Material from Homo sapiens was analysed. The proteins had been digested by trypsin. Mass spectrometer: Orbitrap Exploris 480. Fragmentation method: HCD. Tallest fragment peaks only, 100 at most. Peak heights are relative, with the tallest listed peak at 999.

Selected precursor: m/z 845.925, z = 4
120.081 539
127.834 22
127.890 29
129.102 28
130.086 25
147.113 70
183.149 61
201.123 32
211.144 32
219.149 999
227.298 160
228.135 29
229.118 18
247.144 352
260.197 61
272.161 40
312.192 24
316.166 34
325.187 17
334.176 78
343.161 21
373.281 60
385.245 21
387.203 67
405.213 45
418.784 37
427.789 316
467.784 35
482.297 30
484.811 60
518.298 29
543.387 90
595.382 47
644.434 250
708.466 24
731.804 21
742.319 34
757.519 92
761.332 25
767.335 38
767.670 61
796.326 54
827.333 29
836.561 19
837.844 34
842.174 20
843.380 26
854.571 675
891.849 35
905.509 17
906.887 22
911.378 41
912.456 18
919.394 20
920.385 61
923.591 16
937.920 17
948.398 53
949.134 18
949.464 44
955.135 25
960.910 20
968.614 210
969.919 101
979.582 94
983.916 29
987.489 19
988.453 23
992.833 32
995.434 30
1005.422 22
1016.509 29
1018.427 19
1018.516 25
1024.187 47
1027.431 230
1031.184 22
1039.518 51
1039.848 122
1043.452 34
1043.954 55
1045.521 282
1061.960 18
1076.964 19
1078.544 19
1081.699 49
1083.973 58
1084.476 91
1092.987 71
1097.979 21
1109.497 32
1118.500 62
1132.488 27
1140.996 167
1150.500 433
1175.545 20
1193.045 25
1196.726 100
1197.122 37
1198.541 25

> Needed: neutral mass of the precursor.
Computed: 3379.671 Da. Method: (m/z − 1.00728) × 4.

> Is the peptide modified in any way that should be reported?
Yes, the peptide has oxidation on M8.

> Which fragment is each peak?
y1 +K at 147.113; y2 +L at 260.197; y3 +I at 373.281; y5 +GI at 543.387; y6 +T at 644.434; y7 +L at 757.519; y8 +P at 854.571; y8^2+ at 427.789; y9 +N at 968.614; y9^2+ at 484.811; y10 +I at 1081.699; y11 +D at 1196.726; y16^2+ at 905.509; y21^2+ at 1197.122; y25^3+ at 955.135; y26^3+ +I at 992.833; y27^3+ +A at 1016.509; y28^3+ +S at 1045.521; y29^3+ +V at 1078.544; b2 +FV at 247.144; b3 +S at 334.176; b4 +A at 405.213; b5 +I at 518.298; b9 at 988.453; b16^2+ at 919.394; b17^2+ +T at 969.919; b18^2+ +F at 1043.452; b19^2+ +V at 1092.987; b20^2+ +D at 1150.500; b20^3+ at 767.335; y1-H2O at 129.102; y1-NH3 at 130.086; y8-H2O at 836.561; y8-H2O^2+ at 418.784; b3-H2O at 316.166; b4-H2O at 387.203; b17-H2O^2+ at 960.910; b19-H2O^2+ at 1083.973; b19-NH3^2+ at 1084.476; a2 at 219.149; int PL-CO at 183.149; int DI-CO at 201.123; int PL at 211.144; int IN at 228.135; int DI at 229.118; int SAI at 272.161; int PLT at 312.192; int INP at 325.187; int DIN at 343.161; int LTGI at 385.245; int PLTGI at 482.297; int PLTGII at 595.382; imm. F at 120.081; b20^3+ iso1 at 767.670; b18^2+ iso1 at 1043.954

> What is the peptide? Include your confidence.
FVSAIEGM[Oxidation]HPNQEDHETFVDINPLTGIILK (0.99)

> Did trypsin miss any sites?
The peptide contains none.